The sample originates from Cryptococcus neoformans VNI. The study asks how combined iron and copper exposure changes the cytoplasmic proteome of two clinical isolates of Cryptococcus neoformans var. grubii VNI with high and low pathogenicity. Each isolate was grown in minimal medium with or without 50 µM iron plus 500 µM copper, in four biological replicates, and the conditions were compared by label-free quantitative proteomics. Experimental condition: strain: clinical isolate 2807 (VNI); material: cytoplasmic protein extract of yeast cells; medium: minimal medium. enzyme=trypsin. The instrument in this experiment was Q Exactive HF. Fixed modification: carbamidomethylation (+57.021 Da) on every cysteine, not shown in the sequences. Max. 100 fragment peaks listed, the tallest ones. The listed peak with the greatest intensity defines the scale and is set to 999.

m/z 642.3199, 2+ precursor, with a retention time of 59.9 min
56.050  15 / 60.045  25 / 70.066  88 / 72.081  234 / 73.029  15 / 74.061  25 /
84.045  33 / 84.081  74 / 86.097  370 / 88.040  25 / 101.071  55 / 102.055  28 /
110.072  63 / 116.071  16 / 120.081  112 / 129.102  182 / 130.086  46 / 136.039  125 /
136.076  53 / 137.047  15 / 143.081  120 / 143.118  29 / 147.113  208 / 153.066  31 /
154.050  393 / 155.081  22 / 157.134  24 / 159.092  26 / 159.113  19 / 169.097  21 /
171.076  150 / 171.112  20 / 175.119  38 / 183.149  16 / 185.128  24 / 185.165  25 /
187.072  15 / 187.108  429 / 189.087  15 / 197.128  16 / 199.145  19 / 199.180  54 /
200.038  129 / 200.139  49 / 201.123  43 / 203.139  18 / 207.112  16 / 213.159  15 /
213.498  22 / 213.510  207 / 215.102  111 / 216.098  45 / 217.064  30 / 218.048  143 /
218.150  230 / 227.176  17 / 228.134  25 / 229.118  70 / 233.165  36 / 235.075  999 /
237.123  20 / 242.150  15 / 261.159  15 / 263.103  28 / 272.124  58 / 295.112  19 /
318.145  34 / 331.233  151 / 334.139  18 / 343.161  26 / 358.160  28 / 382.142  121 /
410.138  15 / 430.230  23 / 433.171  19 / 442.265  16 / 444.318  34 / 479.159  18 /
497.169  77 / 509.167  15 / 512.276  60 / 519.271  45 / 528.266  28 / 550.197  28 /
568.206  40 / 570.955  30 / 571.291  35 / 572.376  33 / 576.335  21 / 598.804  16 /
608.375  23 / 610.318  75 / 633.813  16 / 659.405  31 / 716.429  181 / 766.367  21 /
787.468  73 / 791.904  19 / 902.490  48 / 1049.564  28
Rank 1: SM(ox)FDAGSQIIAK - very strong
Monoisotopic mass: 1282.6227 Da; Mass error: +2.0 ppm; Intensity explained: 55%; Backbone bonds with an ion: 11 of 11; Source protein: ADP/ATP translocase (CNAG_06101, J9VY34); Location: 258-269; Organism: Cryptococcus neoformans; Stretches of unproven order: none
Annotation:
235.075 → b2
86.097 → imm. L/I
218.150 → y2
147.113 → y1
129.102 → y1-18
716.429 → y7
331.233 → y3
171.076 → b2-64
382.142 → b3
120.081 → imm. F
497.169 → b4
610.318 → precursor-64(2+)
84.081 → imm. K-17
787.468 → y8
101.071 → imm. Q
199.180 → int. II-28
200.139 → y2-18
902.490 → y9
130.086 → y1-17
216.098 → int. SQ
201.123 → y2-17
568.206 → b5
444.318 → y4
318.145 → b3-64
572.376 → y5
84.045 → imm. Q-17
659.405 → y6
217.064 → b2-18
1049.564 → y10
263.103 → int. FD
550.197 → b5-18
88.040 → imm. D
60.045 → a1
157.134 → int. IA-28
185.128 → int. IA
433.171 → b4-64
295.112 → int. M(ox)F
334.139 → int. FDA
479.159 → b4-18
227.176 → int. II
442.265 → int. SQII
598.804 → y11(2+)
242.150 → int. QI
187.072 → int. DA
410.138 → int. M(ox)FD